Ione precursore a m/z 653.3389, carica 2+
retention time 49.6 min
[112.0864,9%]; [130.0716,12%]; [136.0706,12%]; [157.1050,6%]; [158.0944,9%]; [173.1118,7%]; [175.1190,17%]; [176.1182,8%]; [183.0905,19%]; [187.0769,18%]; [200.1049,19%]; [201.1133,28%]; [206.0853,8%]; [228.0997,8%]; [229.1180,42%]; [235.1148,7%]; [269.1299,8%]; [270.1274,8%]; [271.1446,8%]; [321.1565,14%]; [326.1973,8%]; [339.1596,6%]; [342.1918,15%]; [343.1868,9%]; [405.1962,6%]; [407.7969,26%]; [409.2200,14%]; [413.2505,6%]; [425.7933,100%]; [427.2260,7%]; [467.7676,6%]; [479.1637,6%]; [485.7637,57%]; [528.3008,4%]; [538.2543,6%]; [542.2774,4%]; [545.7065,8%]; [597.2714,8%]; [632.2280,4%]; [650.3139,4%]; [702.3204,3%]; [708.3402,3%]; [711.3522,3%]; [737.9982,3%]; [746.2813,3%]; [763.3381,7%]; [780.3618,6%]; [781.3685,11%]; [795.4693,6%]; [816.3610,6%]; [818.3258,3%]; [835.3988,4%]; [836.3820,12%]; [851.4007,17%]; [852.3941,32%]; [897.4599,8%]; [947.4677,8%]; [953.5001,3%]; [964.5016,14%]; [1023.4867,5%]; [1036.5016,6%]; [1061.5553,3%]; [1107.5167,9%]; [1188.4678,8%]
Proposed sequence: IDLIAQGGEAYR
Conf.: very high, 99%
Mods: none
Monoisotopic mass: 1304.6725 Da
Error: -7.1 ppm
Intensity explained: 20%
What each peak is: 112.0864 is Imm-R-17, 158.0944 is y1-17, 175.1190 is y1, 229.1180 is b2, 321.1565 is y2-17, 409.2200 is y3, 763.3381 is y7-17, 780.3618 is y7, 851.4007 is y8, 897.4599 is b9, 947.4677 is y9-17

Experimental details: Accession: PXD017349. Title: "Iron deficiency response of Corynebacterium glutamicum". The sample was obtained from Corynebacterium glutamicum ATCC 13032. Conditions of this sample: strain: ATCC 13032; genotype: wild type; material: cells; medium: glucose minimal medium; time: late exponential phase; treatment: regular iron; dose: 36 µM iron. The protease here was trypsin. Which instrument? TripleTOF 6600.